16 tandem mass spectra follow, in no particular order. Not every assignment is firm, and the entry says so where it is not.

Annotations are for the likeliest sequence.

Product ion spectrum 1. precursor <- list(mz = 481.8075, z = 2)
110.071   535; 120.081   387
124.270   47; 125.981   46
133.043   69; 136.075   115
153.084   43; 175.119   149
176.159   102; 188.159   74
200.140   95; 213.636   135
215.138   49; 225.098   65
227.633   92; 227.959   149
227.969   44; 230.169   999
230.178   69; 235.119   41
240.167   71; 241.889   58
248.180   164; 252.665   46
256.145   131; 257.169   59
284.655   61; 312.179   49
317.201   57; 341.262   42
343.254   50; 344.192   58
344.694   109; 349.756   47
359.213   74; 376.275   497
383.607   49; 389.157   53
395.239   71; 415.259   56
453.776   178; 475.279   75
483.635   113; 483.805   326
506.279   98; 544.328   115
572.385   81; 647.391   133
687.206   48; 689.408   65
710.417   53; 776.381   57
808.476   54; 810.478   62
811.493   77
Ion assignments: none made
Leading candidate: no reliable match

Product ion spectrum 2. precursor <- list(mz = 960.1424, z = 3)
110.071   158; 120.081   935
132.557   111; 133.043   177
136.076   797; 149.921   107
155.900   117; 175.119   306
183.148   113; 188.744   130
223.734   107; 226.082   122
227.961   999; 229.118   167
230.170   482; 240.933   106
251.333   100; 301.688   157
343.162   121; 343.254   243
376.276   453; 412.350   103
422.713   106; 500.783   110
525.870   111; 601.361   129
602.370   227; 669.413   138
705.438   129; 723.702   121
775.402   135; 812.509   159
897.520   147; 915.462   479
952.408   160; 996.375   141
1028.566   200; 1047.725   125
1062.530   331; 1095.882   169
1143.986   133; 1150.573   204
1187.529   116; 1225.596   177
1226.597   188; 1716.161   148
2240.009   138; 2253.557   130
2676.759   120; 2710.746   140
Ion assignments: none made
Leading candidate: none found

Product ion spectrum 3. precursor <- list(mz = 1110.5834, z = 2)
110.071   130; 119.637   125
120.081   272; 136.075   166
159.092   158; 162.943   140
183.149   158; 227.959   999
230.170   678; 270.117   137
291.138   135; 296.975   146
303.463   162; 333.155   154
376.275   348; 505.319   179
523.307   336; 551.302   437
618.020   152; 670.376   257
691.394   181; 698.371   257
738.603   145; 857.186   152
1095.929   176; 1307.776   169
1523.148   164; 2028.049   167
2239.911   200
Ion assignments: none made
Leading candidate: not identified

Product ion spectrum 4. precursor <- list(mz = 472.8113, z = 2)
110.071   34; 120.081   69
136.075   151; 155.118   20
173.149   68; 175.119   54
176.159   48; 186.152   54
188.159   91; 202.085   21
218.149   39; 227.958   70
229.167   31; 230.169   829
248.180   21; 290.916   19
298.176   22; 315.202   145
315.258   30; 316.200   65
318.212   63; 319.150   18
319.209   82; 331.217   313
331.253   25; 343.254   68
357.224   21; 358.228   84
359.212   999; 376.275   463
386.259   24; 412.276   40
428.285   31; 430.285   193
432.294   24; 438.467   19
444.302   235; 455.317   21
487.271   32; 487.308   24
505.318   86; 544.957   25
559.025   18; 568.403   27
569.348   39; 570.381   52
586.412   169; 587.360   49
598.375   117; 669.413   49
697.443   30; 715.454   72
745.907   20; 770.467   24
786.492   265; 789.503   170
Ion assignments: none made
Leading candidate: unassigned

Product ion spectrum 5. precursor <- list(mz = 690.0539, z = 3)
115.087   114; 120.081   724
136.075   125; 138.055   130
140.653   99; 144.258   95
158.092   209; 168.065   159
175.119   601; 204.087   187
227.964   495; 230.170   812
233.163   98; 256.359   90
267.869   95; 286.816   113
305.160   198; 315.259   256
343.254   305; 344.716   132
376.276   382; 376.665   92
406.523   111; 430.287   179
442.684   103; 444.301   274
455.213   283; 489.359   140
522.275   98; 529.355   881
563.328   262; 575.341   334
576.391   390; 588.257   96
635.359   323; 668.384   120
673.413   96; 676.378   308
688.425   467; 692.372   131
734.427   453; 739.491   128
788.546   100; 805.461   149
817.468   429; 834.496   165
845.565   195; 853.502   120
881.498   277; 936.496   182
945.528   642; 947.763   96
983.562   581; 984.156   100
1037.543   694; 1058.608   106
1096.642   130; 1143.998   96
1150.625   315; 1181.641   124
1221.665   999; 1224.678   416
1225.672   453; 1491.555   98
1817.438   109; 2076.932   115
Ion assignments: none made
Leading candidate: unknown

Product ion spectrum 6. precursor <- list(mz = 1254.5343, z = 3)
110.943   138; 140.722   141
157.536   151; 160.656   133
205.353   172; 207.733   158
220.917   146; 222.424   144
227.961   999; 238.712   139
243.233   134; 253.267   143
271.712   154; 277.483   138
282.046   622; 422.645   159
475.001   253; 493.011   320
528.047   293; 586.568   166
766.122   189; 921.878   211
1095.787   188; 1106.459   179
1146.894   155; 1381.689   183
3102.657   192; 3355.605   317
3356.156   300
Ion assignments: none made
Leading candidate: none found

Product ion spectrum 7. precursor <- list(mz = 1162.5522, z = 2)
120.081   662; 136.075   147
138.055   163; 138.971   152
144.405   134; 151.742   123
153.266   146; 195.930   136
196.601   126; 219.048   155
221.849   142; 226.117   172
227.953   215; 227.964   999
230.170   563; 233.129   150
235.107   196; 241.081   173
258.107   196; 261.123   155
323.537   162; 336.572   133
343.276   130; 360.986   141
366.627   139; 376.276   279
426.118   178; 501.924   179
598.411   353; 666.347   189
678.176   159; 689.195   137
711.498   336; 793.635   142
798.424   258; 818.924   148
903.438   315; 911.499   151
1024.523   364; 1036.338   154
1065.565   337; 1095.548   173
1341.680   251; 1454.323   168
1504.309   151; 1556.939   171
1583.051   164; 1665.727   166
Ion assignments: none made
Leading candidate: unidentified

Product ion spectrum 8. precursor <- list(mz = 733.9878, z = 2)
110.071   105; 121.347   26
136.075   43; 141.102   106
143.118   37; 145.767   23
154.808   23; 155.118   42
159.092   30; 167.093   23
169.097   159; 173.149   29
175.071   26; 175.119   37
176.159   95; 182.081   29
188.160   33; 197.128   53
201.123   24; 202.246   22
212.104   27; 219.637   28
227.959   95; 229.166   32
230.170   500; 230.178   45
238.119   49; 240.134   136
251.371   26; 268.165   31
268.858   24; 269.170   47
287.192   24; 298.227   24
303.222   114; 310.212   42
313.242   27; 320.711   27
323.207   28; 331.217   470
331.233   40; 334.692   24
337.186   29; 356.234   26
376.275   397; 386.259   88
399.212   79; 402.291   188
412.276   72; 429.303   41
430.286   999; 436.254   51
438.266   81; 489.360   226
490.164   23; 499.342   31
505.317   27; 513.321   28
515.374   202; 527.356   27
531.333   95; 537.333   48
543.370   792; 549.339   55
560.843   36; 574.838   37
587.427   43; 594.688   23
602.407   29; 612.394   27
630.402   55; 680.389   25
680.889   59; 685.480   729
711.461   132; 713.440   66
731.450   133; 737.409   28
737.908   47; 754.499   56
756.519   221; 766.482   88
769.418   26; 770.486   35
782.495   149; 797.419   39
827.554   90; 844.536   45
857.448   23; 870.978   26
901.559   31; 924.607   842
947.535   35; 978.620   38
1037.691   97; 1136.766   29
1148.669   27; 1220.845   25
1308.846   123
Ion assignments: y1 (376.275); y2 (489.360); y4 (685.480); y5 (756.519); y6 (827.554); y7 (924.607); y8 (1037.691); y9 (1136.766); b1 (331.217); b2 (430.286); b3 (543.370); b5 (711.461); b6 (782.495); b8 (978.620); b2-H2O (412.276); a1 (303.222); a2 (402.291); a3 (515.374); a6 (754.499); internal PA-CO (141.102); internal PA (169.097); internal PV (197.128); internal PAA (240.134); internal APV (268.165); internal VIP (310.212); internal PAAP (337.186); internal PAAPV (436.254); internal PAAPVL (549.339); whole tag (230.170)
Leading candidate: (tmt)-TVIPAAPVLK(tmt)
Probability: 0.50
Could also be: (tmt)-TVIPAAPVIK(tmt) (0.50)
Mass alone cannot separate the I and L versions.

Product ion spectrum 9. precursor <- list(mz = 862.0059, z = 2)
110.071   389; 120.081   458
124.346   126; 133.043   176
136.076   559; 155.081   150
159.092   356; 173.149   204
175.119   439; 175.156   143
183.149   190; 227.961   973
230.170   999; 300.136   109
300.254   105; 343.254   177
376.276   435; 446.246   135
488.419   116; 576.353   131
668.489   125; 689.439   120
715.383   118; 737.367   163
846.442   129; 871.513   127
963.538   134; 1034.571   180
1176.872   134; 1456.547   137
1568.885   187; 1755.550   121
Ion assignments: y1 (376.276); y3 (576.353); y4 (689.439); b2 (446.246); b5 (737.367); b7 (963.538); b8 (1034.571); immonium F (120.081); whole tag (230.170)
Leading candidate: (tmt)-TDFGSLIALAEK(tmt)
Probability: 0.95
Could also be: none

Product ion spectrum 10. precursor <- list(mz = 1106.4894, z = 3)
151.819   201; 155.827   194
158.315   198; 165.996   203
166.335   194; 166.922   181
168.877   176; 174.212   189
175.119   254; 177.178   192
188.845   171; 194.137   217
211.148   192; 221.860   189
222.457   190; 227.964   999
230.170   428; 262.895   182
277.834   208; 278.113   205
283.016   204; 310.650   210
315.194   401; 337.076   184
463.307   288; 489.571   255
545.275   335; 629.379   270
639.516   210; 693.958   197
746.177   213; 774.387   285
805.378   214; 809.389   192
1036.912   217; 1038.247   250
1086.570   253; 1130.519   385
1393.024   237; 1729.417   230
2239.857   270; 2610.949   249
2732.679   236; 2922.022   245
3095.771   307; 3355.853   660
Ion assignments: none made
Leading candidate: no reliable match

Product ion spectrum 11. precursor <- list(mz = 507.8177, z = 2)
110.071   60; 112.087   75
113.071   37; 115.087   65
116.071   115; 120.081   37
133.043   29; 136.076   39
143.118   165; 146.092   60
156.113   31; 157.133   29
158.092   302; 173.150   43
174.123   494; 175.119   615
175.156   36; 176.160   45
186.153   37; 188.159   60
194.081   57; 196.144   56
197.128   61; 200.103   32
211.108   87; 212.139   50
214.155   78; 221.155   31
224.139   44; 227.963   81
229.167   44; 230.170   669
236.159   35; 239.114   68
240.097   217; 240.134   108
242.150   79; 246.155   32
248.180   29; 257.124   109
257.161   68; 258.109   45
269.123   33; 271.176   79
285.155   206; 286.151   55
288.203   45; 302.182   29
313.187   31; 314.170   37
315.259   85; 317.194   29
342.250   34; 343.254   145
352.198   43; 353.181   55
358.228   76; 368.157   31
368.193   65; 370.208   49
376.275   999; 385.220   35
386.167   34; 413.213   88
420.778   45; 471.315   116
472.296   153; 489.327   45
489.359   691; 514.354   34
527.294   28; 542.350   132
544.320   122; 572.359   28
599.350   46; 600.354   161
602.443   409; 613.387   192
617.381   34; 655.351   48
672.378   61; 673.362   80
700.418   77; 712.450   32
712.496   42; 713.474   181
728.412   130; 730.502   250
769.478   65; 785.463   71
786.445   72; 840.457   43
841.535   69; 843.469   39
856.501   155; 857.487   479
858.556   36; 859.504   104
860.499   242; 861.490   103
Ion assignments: y1 (175.119); y2 (246.155); y6 (544.320); y7 (672.378); b1 (343.254); b2 (471.315); b3 (542.350); b4 (613.387); b5 (712.450); b6 (769.478); y1-NH3 (158.092); y3-NH3 (286.151); y4-NH3 (385.220); y6-NH3 (527.294); y7-NH3 (655.351); a1 (315.259); a3 (514.354); immonium R-NH3 (112.087); whole tag (230.170)
Leading candidate: (tmt)-LQAAVGAR
Probability: 0.95
Could also be: none

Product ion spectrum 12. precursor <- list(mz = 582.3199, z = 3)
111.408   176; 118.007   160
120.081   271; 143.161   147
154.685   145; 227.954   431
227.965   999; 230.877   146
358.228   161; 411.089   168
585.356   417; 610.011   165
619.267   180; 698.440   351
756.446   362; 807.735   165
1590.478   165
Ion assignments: y5 (619.267); b1 (358.228); b3 (585.356); b4 (698.440)
Leading candidate: (tmt)-QLNIMALIDEEAR
Probability: 0.90
Could also be: none

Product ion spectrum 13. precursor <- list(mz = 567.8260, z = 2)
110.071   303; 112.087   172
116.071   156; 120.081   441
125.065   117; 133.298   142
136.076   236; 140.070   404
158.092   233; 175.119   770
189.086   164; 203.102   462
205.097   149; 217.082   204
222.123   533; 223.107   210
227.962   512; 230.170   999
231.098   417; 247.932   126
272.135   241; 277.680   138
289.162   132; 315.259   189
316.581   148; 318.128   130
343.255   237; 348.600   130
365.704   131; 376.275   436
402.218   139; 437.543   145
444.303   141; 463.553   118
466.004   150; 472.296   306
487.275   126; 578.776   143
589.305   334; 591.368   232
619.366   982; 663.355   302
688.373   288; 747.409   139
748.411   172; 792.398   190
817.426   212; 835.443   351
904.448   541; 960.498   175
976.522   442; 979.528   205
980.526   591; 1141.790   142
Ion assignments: y1 (175.119); y2 (289.162); y5 (663.355); y6 (792.398); b1 (343.255); b2 (472.296); b3 (619.366); y1-NH3 (158.092); y2-NH3 (272.135); a1 (315.259); a2 (444.303); a3 (591.368); immonium R-NH3 (112.087); immonium F (120.081); whole tag (230.170)
Leading candidate: (tmt)-LEFINNR
Probability: 0.65
Could also be: none of these (0.35)

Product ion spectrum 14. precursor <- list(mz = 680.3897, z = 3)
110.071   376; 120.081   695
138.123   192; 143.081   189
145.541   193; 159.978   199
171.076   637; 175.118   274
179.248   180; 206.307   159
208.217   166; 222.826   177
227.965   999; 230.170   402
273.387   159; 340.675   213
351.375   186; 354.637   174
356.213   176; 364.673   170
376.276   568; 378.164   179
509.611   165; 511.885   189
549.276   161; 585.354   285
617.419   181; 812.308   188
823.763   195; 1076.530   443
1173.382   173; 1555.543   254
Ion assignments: none made
Leading candidate: none found

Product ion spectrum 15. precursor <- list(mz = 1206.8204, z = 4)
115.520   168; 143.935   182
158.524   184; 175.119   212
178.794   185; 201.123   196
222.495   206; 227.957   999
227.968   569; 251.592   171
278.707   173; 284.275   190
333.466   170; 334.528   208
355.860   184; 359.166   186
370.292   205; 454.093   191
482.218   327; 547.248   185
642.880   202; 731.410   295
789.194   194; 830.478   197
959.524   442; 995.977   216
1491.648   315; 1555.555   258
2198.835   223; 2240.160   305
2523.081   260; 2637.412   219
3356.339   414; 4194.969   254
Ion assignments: none made
Leading candidate: no peptide assigned

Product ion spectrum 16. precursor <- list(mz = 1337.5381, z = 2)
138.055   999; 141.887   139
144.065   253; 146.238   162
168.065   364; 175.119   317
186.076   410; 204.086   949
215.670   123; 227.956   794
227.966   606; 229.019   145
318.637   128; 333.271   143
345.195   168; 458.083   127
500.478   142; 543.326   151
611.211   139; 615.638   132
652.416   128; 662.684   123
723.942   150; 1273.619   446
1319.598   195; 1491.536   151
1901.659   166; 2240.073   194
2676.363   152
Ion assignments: none made
Leading candidate: not identified

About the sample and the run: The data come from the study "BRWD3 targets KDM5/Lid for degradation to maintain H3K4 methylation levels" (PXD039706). This one is from Drosophila melanogaster. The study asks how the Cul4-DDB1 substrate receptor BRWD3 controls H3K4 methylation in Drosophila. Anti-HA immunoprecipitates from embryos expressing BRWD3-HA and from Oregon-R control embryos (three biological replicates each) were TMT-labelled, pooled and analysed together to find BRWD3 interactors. Experimental condition: material: embryos; time: 18-24 h after egg laying; extract: anti-HA immunoprecipitation; mixed conditions: BRWD3-HA IP and Oregon-R control IP, 3 replicates each. Digested with trypsin. Run on Orbitrap Fusion, fragmented with HCD.